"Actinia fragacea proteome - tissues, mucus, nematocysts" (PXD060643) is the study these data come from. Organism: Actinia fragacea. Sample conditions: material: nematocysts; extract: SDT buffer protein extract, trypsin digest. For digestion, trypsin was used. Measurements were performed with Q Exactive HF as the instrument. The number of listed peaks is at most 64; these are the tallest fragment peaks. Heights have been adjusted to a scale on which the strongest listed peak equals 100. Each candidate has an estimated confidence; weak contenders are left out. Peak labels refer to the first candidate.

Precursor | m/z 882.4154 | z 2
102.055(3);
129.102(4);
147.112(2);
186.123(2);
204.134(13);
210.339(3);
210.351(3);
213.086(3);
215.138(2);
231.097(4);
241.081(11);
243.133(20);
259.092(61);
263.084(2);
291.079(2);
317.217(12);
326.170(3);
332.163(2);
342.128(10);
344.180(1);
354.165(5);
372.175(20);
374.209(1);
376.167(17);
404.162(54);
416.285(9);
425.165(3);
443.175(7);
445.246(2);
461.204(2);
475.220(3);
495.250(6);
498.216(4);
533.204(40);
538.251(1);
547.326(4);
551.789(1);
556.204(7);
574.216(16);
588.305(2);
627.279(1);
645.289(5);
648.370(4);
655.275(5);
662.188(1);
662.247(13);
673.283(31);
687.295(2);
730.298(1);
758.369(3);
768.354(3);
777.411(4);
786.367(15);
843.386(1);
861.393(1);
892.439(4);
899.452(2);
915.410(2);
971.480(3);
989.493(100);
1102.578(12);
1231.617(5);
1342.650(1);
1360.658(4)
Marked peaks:
immonium E: 102.055
y1-H2O: 129.102
y1: 147.112
y2-H2O: 186.123
y2: 204.134
int(PD): 213.086
int(IE-CO): 215.138
int(ET): 231.097
int(EE-H2O): 241.081
int(IE): 243.133
int(EE): 259.092
a2: 263.084
b2: 291.079
y3: 317.217
int(IPD): 326.170
int(TMV): 332.163
int(PDE): 342.128
int(IEE-H2O): 354.165
int(IEE): 372.175
a3: 376.167
b3: 404.162
y4: 416.285
int(PDET): 443.175
int(TMVI): 445.246
int(ETMV): 461.204
y9^2+: 495.250
b4: 533.204
y5: 547.326
y10^2+: 551.789
int(PDETM): 574.216
y6: 648.370
b5: 662.247
int(PDETMV): 673.283
y7: 777.411
y8: 892.439
y9-H2O: 971.480
y9: 989.493
y10: 1102.578
y11: 1231.617
y12-H2O: 1342.650
y12: 1360.658
Sequences that fit:
1. C(pyrocam)FIEEIPDETMVIGK [0.75]
2. something unlisted [0.25]
Measured neutral mass: 1762.816 Da